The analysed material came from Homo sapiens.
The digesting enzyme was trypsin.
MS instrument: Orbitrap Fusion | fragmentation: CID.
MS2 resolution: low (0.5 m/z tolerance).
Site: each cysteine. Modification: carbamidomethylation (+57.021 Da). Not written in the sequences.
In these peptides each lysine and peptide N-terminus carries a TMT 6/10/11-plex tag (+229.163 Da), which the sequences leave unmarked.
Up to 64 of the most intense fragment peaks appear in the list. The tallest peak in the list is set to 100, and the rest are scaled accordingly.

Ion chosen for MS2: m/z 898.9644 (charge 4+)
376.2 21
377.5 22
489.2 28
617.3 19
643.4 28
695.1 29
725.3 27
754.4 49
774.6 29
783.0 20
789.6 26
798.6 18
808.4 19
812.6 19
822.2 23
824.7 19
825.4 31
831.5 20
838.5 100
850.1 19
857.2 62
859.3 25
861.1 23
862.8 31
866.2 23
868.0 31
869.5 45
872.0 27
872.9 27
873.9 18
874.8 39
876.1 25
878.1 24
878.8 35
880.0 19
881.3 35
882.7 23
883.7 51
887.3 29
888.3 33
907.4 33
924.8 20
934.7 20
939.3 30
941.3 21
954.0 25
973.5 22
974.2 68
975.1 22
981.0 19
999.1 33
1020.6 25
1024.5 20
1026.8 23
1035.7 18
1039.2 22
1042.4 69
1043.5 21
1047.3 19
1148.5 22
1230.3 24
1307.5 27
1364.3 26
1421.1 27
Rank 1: VNINMNGYYIVHYADDDWEALIHQLK
ID confidence: confident, 99%
Modified residues: only the fixed ones
Theoretical neutral mass: 3591.8226 Da
Bonds covered: 10 of 25
Protein: Leucyl-cystinyl aminopeptidase (LNPEP, Q9UIQ6)
Position in protein: 692-717
Species: Homo sapiens
Measured neutral mass: 3591.828 Da
Stretches of unproven order: V1-G7, I10-V11, Y13-D15, D16-A20
Interpreted peaks:
376.2  y1
489.2  y2
617.3  y3
754.4  y4
973.5  y14(2+)
1042.4  y15(2+)
695.1  y15(3+)
1148.5  y17(2+)
874.8  y19(3+)
824.7  b12(2+)
999.1  b15(2+)
1307.5  b20(2+)
1035.7  b24(3+)